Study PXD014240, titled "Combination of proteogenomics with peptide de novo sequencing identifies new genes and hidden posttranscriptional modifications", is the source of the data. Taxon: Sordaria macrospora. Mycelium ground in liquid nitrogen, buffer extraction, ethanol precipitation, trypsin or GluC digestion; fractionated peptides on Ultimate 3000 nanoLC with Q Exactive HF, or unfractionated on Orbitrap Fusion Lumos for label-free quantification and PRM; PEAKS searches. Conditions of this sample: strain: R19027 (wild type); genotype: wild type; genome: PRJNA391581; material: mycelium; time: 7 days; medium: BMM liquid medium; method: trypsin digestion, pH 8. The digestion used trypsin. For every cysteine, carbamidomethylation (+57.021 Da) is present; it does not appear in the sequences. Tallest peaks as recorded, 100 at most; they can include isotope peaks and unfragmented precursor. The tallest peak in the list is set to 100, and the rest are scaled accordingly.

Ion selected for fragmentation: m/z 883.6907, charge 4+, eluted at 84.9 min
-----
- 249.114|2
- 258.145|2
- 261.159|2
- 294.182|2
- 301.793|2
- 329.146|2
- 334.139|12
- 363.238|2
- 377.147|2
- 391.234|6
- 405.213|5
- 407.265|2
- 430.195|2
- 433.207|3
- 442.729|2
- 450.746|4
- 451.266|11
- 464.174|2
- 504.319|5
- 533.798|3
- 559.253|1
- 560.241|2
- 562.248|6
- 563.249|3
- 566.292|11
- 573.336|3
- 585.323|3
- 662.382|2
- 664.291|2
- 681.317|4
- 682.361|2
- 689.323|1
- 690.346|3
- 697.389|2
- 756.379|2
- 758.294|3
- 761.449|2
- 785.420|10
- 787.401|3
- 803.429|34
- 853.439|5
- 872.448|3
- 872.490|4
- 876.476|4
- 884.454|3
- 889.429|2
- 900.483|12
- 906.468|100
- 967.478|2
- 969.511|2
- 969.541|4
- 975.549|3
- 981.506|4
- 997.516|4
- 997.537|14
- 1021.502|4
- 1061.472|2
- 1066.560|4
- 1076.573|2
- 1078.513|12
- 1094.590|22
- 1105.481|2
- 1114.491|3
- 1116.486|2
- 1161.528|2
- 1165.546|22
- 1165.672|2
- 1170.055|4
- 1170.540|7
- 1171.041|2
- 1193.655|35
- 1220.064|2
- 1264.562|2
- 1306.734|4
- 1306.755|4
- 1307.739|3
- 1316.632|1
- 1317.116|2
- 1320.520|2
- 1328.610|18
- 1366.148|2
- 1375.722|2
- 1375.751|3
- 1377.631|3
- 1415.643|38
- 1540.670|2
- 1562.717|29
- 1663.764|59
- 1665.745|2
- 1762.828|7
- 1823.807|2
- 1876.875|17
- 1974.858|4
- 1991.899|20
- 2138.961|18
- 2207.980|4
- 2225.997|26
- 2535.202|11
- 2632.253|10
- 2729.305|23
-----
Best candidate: FADVEKLPPPVLSFDNVTFSYSGDPKDDLYR [99%]
Calculated mass: 3530.7246 Da; Precursor error: +2.6 ppm; Intensity explained: 85%; Backbone bonds with an ion: 26 of 30; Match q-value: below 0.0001; Protein match: ABC transporter domain-containing protein (SMACR_05099, A0A8S8ZWU8); Location: 381-411; Taxon: Sordaria macrospora; Neutral mass: 3530.734 Da
Matched peaks: 258.15 -> internal EK; 294.18 -> internal PPV; 329.15 -> internal DNV; 334.14 -> b3; 377.15 -> internal FDN; 391.23 -> internal PPPV; 405.21 -> y6(2+); 407.27 -> internal PPVL; 430.20 -> internal DNVT; 433.21 -> b4; 450.75 -> b8(2+); 451.27 -> y3; 464.17 -> internal SFDN; 504.32 -> internal PPPVL; 562.25 -> b5; 563.25 -> b5 iso1; 566.29 -> y4; 664.29 -> y5-NH3; 681.32 -> y5; 690.35 -> b6; 697.39 -> b13(2+); 785.42 -> b7-H2O; 803.43 -> b7; 872.49 -> a8; 900.48 -> b8; 906.47 -> y7; 969.54 -> a9; 997.54 -> b9; 1021.50 -> y8; 1076.57 -> b10-H2O; 1078.51 -> y9; 1094.59 -> b10; 1161.53 -> y20-NH3(2+); 1165.55 -> y10; 1193.66 -> b11; 1306.73 -> b12; 1307.74 -> b12 iso1; 1316.63 -> y23(2+); 1328.61 -> y11; 1375.75 -> b13-H2O; 1415.64 -> y12; 1562.72 -> y13; 1663.76 -> y14; 1762.83 -> y15; 1876.88 -> y16; 1974.86 -> y17-NH3; 1991.90 -> y17; 2138.96 -> y18; 2207.98 -> y19-H2O; 2226.00 -> y19; 2535.20 -> y22; 2632.25 -> y23; 2729.31 -> y24